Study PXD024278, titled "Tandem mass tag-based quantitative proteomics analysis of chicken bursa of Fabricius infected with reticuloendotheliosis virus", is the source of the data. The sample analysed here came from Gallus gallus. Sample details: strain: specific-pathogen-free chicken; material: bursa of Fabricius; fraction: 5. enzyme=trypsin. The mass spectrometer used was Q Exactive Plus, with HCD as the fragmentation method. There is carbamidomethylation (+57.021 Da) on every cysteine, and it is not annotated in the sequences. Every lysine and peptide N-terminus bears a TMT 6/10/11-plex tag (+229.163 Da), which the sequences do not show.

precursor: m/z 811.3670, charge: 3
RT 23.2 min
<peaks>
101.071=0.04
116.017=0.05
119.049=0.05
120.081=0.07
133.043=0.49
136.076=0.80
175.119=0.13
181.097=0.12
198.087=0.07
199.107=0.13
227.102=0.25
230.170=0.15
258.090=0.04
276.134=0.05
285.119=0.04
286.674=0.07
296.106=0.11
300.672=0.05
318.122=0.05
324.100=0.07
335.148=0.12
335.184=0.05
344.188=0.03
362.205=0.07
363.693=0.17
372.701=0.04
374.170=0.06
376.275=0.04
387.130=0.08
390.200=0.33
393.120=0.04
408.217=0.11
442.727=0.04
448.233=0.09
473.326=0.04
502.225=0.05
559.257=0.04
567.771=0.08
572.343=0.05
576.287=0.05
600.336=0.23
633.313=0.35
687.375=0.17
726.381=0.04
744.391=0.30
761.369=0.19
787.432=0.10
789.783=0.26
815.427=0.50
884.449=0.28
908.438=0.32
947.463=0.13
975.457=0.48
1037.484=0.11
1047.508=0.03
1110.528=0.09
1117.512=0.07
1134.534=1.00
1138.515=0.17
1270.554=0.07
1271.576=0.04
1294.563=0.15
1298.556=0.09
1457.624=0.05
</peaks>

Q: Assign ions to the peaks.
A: 175.119 (y1), 335.148 (y2), 448.233 (y3), 576.287 (y4), 633.313 (y5), 761.369 (y6), 908.438 (y7), 1037.484 (y8), 1134.534 (y9), 567.771 (y9^2), 1294.563 (y10), 1457.624 (y11), 390.200 (b1), 600.336 (b3), 744.391 (b5), 815.427 (b6), 975.457 (b7), 1138.515 (b8), 1298.556 (b9), 318.122 (y2-NH3), 1117.512 (y9-NH3), 726.381 (b5-H2O), 362.205 (a1), 572.343 (a3), 787.432 (a6), 947.463 (a7), 1110.528 (a8), 1270.554 (a9), 199.107 (int(PE-CO)), 227.102 (int(PE)), 258.090 (int(CP)), 276.134 (int(FQ)), 296.106 (int(CY-CO)), 324.100 (int(CY)), 374.170 (int(PEF)), 387.130 (int(CPE)), 502.225 (int(PEFQ)), 101.071 (imm(Q)), 120.081 (imm(F)), 133.043 (imm(C(cam))), 136.076 (imm(Y)), 230.170 (cleaved tag)

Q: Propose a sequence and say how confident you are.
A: CPLSGACYCPEFQGQICR (confident)

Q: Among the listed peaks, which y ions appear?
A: y1, y2, y3, y4, y5, y6, y7, y8, y9, y10 and y11.

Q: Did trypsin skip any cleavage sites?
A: No, none.

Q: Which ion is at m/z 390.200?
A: m/z 390.200 is due to b1, that is, the first residue (C), charge 1+.